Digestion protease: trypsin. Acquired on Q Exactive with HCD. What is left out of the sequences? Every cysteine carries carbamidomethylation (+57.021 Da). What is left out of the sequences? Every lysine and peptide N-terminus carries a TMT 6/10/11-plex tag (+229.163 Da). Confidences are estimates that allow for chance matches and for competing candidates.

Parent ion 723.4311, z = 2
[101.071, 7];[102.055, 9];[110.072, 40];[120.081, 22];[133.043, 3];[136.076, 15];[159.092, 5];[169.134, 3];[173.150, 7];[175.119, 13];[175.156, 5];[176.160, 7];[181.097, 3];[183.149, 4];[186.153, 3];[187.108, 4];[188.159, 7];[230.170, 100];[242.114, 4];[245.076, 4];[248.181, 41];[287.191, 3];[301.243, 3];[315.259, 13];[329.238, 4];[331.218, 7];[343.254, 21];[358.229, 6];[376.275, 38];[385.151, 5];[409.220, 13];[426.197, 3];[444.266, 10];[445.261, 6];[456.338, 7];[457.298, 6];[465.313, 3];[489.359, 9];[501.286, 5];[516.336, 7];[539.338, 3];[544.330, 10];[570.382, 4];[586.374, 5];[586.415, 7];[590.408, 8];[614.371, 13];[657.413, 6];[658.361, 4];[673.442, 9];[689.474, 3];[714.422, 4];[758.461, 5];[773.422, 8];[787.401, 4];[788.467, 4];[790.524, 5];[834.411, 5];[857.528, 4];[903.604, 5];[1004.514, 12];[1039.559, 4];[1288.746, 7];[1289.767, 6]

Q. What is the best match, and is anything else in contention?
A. ILSDDSPLK
Confidence: 99%

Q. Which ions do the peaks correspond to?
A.
230.170 tag ion
315.259 a1
343.254 b1
376.275 y1
456.338 b2
489.359 y2
586.415 y3
673.442 y4
714.422 parent-H2O²⁺
773.422 b5
788.467 y5

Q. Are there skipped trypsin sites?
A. None were missed.

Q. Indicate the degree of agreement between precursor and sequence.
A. Calculation gives m/z 723.4344, hence an error of -4.6 ppm.

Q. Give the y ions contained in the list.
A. y1, y2, y3, y4 and y5.